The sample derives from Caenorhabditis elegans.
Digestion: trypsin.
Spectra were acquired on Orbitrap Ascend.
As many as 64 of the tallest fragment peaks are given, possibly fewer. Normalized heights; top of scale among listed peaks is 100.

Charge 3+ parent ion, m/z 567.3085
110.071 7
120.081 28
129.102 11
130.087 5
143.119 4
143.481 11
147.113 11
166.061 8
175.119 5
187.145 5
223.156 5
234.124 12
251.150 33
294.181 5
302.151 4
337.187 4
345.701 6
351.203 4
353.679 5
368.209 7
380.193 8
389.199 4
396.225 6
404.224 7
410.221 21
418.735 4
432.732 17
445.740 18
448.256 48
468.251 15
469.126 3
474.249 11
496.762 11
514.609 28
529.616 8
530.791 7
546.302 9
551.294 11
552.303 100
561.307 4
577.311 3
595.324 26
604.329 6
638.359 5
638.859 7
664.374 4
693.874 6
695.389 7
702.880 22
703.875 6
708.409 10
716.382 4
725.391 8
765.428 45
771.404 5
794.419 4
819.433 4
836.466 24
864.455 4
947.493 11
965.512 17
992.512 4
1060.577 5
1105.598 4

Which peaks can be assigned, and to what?
147.113 → y1
294.181 → y2
351.203 → y3
448.256 → y4
595.324 → y5
708.409 → y6
765.428 → y7
836.466 → y8
418.735 → y8^2+
965.512 → y9
604.329 → y10^2+
725.391 → y12^2+
529.616 → y13^3+
251.150 → b2
380.193 → b3
368.209 → b5^2+
864.455 → b6
432.732 → b6^2+
468.251 → b7^2+
992.512 → b8
496.762 → b8^2+
1105.598 → b9
703.875 → b12^2+
129.102 → y1-H2O
130.087 → y1-NH3
819.433 → y8-NH3
410.221 → y8-NH3^2+
947.493 → y9-H2O
474.249 → y9-H2O^2+
716.382 → y12-H2O^2+
223.156 → a2
561.307 → parent-H2O^3+
302.151 → int(FPG)
110.071 → immonium H
120.081 → immonium F

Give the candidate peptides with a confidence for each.
LHELK[+114.0317]EAGLFPGFK (probable)